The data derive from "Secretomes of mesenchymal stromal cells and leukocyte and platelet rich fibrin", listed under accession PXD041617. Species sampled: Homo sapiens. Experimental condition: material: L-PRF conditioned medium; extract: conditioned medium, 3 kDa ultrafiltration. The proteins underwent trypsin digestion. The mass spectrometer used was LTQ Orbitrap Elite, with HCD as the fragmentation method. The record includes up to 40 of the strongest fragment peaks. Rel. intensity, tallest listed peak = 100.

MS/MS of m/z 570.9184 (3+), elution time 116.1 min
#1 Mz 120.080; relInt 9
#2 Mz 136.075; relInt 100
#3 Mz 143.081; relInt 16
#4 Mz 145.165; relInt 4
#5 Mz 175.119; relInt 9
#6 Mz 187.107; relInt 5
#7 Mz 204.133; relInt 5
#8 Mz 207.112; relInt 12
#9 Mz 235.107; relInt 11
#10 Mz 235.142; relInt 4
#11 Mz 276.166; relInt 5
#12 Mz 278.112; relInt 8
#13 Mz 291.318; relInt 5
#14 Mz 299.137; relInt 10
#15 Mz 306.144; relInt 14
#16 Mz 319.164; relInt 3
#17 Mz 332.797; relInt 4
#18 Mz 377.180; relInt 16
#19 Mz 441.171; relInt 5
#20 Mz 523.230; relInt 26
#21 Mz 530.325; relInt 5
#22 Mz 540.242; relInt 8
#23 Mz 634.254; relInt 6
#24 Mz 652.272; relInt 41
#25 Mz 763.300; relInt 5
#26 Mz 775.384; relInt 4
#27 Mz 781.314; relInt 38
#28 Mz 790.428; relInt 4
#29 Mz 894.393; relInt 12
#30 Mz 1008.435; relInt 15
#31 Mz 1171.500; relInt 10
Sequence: (carb)-VYAYYNLEESC(cam)TR [probable, 85%]
Theoretical neutral mass: 1709.7355 Da
Matched intensity: 84%
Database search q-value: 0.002
From protein: Complement C3 (C3, P01024)
Neutral mass: 1709.733 Da
Stretches of unproven order: S10-C11
Labelled peaks:
#1 Mz 120.080; relInt 9; id ?
#2 Mz 136.075; relInt 100; id immonium Y
#3 Mz 143.081; relInt 16; id b1
#4 Mz 145.165; relInt 4; id ?
#5 Mz 175.119; relInt 9; id y1
#6 Mz 187.107; relInt 5; id ?
#7 Mz 204.133; relInt 5; id ?
#8 Mz 207.112; relInt 12; id internal-YA-CO
#9 Mz 235.107; relInt 11; id internal-YA
#10 Mz 235.142; relInt 4; id ?
#11 Mz 276.166; relInt 5; id y2
#12 Mz 278.112; relInt 8; id internal-YN
#13 Mz 291.318; relInt 5; id ?
#14 Mz 299.137; relInt 10; id ?
#15 Mz 306.144; relInt 14; id b2
#16 Mz 319.164; relInt 3; id ?
#17 Mz 332.797; relInt 4; id ?
#18 Mz 377.180; relInt 16; id b3
#19 Mz 441.171; relInt 5; id ?
#20 Mz 523.230; relInt 26; id y4
#21 Mz 530.325; relInt 5; id ?
#22 Mz 540.242; relInt 8; id b4
#23 Mz 634.254; relInt 6; id y5-H2O
#24 Mz 652.272; relInt 41; id y5
#25 Mz 763.300; relInt 5; id y6-H2O
#26 Mz 775.384; relInt 4; id ?
#27 Mz 781.314; relInt 38; id y6
#28 Mz 790.428; relInt 4; id ?
#29 Mz 894.393; relInt 12; id y7
#30 Mz 1008.435; relInt 15; id y8
#31 Mz 1171.500; relInt 10; id y9